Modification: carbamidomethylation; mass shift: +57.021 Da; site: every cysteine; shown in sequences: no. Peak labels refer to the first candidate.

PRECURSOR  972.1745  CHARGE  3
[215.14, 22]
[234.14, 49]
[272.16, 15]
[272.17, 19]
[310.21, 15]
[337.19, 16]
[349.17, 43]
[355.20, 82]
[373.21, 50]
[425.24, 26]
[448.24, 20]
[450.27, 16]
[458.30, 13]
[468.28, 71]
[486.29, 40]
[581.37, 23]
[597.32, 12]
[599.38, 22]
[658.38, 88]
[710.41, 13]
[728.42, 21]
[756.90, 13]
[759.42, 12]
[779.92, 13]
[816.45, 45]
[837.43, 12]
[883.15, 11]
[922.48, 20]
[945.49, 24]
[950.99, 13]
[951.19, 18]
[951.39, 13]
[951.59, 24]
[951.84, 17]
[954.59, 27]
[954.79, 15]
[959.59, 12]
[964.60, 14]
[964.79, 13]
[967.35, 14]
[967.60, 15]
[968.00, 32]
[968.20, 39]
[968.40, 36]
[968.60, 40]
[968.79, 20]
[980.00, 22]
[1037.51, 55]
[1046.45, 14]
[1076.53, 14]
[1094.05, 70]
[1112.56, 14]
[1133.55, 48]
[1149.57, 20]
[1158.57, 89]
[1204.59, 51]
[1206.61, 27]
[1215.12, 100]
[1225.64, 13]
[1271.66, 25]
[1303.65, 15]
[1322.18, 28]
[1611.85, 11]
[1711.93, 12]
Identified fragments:
| m/z | ion |
|---|---|
| 215.14 | internal IT |
| 234.14 | y2 |
| 272.16 | b3 |
| 310.21 | internal PLV |
| 349.17 | y3 |
| 355.20 | b4-18 |
| 373.21 | b4 |
| 425.24 | internal PLVD |
| 448.24 | y4 |
| 458.30 | a5 |
| 468.28 | b5-18 |
| 486.29 | b5 |
| 581.37 | b6-18 |
| 599.38 | b6 |
| 658.38 | y6 |
| 710.41 | b7-18 |
| 728.42 | b7 |
| 756.90 | b14^2 |
| 759.42 | y7 |
| 779.92 | y15^2 |
| 816.45 | y8 |
| 837.43 | y16^2 |
| 922.48 | y18^2 |
| 945.49 | y9 |
| 980.00 | y19^2 |
| 1037.51 | y20^2 |
| 1076.53 | y10 |
| 1094.05 | y21^2 |
| 1133.55 | y11 |
| 1149.57 | y22-18^2 |
| 1158.57 | y22^2 |
| 1204.59 | y12 |
| 1206.61 | y23-17^2 |
| 1215.12 | y23^2 |
| 1271.66 | y24^2 |
| 1303.65 | y13 |
| 1322.18 | y25^2 |
| 1611.85 | b15 |
Peptide: SAITLLEIDDAVDRVVAGMEGTPLVDSK (prob. 0.99)
Modifications: none
Elemental formula: C125H212N32O45S
Monoisotopic mass: 2913.5005 Da
Precursor error: +0.4 ppm
Bonds covered: 22 of 27
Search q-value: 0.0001
From protein: ATP-dependent zinc metalloprotease FtsH 2 (ftsH2, Q55700)
Location: 398-425
Taxon: Synechocystis sp.
Order not fixed by the main ion series: S1-I3, A11-V12, P23-L24, S27-K28

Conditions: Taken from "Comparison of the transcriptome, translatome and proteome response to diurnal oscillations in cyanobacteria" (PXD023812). Source species: Synechocystis sp. PCC 6803 substr. GT-I. Bead-beating lysis in 8 M urea/TEAB, DTT/CAA reduction-alkylation, Lys-C then trypsin digestion, C18 Sep-Pak cleanup; nanoLC on 50 cm C18 column, 90 min gradient, Q Exactive HF data-dependent Top 8 acquisition. Sample details: strain: PCC 6803 substrain GT-I; material: cells; medium: BG-11; setting: turbidostat photobioreactor, artificial day-night light regime, 7% CO2. Protease: trypsin. Acquired on Q Exactive HF with HCD.